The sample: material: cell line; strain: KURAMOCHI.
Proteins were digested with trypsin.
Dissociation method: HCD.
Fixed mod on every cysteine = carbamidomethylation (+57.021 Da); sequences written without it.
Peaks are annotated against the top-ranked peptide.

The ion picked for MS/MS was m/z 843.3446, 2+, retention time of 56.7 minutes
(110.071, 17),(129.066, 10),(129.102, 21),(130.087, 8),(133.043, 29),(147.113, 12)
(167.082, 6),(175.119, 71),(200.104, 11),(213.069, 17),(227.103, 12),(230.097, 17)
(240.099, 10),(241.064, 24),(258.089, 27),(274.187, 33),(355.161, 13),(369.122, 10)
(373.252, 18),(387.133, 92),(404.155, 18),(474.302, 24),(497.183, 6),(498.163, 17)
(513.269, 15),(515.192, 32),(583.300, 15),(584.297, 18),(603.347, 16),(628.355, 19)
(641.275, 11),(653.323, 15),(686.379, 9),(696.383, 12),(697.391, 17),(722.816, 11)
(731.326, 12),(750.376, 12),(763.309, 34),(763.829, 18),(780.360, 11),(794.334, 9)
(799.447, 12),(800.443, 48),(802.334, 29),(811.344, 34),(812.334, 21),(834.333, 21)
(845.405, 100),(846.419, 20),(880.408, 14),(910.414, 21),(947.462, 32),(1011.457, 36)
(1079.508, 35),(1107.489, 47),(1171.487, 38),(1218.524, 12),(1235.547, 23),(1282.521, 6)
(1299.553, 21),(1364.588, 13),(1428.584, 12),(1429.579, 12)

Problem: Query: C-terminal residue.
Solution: R = arginine.

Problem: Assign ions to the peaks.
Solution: y1 175.12, y2 274.19, y3 373.25, y4 474.30, y5 603.35, y6 750.38, y7 910.41, y8 1011.46, y9 1171.49, y10 1299.55, y11 1428.58, b2 258.09, b3 387.13, b4 515.19, y6-CH4SO 686.38, y8-CH4SO 947.46, y9-CH4SO 1107.49, y10-CH4SO 1235.55, y10-NH3 1282.52, y10-H2O^2 641.28, y11-CH4SO 1364.59, b3-H2O 369.12, b4-H2O 497.18, b4-NH3 498.16, a1 133.04, a2 230.10, parent-CH4SO^2 811.34, parent-H2O^2 834.33, int. PE 227.10, int. PEQ 355.16, y11+i 1429.58

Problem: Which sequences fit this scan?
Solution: CPEQCTCM(ox)ETVVR
ID confidence: 99%

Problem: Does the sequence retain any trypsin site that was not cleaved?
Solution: Count: 0.